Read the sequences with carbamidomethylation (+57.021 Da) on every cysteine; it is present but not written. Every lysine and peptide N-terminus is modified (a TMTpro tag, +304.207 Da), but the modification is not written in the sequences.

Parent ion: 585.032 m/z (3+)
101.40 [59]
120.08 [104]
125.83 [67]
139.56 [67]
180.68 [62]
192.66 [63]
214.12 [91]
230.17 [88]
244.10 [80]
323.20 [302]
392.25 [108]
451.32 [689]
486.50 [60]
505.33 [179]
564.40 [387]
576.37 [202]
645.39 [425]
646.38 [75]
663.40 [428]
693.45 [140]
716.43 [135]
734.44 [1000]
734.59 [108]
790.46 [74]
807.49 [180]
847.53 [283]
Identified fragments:
214.12  VN internal
244.10  NE internal
392.25  b1
451.32  y1
505.33  b2
564.40  y2
576.37  b3
645.39  b4-H2O
663.40  b4
693.45  y3
716.43  b5-H2O
734.44  b5
790.46  y4-NH3
807.49  y4
847.53  b6
Potential peptides: {"SIASAIVNELK": "99%"}
Mods: only the fixed ones
Theoretical neutral mass: 1752.0642 Da
Backbone bonds with an ion: 10 of 10
Taxon: Mus musculus
Order taken from the database: none

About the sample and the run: In terms of species, the sample is from Mus musculus. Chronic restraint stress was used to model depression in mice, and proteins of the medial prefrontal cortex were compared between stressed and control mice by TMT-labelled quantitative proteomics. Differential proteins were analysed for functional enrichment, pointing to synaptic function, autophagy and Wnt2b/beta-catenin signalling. Experimental condition: material: medial prefrontal cortex. Digestion of the proteins employed trypsin. What were the spectra measured on? Orbitrap Fusion Lumos.